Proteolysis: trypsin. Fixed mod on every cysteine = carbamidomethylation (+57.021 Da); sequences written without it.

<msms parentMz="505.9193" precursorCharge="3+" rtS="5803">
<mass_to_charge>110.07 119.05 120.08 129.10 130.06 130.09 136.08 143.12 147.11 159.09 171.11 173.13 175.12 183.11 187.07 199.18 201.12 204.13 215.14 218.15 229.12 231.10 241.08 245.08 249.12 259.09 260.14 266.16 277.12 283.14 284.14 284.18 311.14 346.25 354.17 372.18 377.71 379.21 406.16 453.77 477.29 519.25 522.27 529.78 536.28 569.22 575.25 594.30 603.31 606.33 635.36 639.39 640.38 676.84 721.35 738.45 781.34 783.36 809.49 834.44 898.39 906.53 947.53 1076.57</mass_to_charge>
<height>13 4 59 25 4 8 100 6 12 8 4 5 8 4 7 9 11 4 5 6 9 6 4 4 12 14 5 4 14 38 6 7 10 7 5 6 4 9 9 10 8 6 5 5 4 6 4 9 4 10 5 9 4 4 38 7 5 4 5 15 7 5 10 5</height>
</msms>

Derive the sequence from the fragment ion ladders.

In neutral form, the 3+ precursor at m/z 505.9193 has a mass of 1514.736 Da.

In the y series, reading runs from the C-terminus and begins at water plus a proton (19.018):
y1 147.11: +128.09 = K
y2 218.15: +71.04 = A
y3 346.25: +128.10 = K
y4 477.29: +131.04 = M
y5 606.33: +129.04 = E
y6 721.35: +115.02 = D
y7 834.44: +113.09 = L/I
y8 947.53: +113.09 = L/I
y9 1076.57: +129.04 = E
What remains between the final y ion and the whole peptide (MH+)? 439.17 = an unassigned stretch

b series (read from the N-terminus; start 1.007, a proton):
b2 311.14: +310.13 = a gap that could be F + Y
b4 569.22: +258.08 = tentatively E + E

Given the precursor mass, the b ion at 311.14 and the y ion at 1076.57 break bonds that are 129.04 apart: E

Sequence with mass gaps: <310.13>EELLDEMKAK. L = Leu or Ile.

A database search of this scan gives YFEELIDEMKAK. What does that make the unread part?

310.13 Da is YF, whose residues add up to 310.132.
Calculated mass 1514.733 Da; observed 1514.736 Da.

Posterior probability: 99%
What each peak is:
imm. Y	136.08
imm. F	120.08
a2	283.14
y6	721.35
y1-H2O	129.10
y7	834.44
internal EE	259.09
internal FE	277.12
y1	147.11
internal FE-CO	249.12
y2-NH3	201.12
b2	311.14
y5	606.33
y8	947.53
internal ID	229.12
y10-H2O++	594.30
internal FEE	406.16
y4	477.29
y1-NH3	130.09
y3	346.25
internal EEL	372.18
internal EE-CO	231.10
y2	218.15
b4	569.22
y9-H2O++	529.78
y9	1076.57
internal EEL-H2O	354.17
internal MK	260.14
internal EE-H2O	241.08
y11++	676.84
y10++	603.31
internal DE	245.08